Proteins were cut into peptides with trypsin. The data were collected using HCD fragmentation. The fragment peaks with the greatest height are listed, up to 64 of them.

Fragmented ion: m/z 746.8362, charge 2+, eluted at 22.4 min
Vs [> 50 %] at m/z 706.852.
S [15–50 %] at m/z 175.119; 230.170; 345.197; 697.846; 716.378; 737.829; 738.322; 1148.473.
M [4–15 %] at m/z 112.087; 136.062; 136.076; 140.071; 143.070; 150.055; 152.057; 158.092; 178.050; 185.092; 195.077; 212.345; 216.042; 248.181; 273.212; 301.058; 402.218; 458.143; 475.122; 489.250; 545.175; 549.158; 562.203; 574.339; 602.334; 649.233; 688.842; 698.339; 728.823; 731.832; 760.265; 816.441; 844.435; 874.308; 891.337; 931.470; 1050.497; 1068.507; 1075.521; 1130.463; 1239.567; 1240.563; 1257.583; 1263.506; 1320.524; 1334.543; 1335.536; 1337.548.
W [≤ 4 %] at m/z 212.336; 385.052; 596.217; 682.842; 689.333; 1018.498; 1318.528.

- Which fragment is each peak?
  175.119: y1, 562.203: y4, 649.233: y5, 891.337: y7, 1148.473: y10, 345.197: b1, 402.218: b2, 489.250: b3, 602.334: b4, 716.378: b5, 844.435: b6, 931.470: b7, 1018.498: b8, 1075.521: b9, 158.092: y1-NH3, 458.143: y3-NH3, 545.175: y4-NH3, 760.265: y6-NH3, 874.308: y7-NH3, 1130.463: y10-H2O, 574.339: a4, 816.441: a6, 697.846: p-H3PO4²⁺, 737.829: p-H2O²⁺, 738.322: p-NH3²⁺, 301.058: int. GY(ph), 475.122: int. SSGY(ph), 112.087: immonium R-NH3, 136.076: immonium Y, 216.042: immonium Y(ph), 230.170: tag ion

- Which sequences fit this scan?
  (tmt)-DGSLNQSSGY(ph)R (prob. 99%)

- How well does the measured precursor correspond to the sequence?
  Theoretical m/z 746.8352; mass error +1.4 ppm.

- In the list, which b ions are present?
  b1, b2, b3, b4, b5, b6, b7, b8 and b9.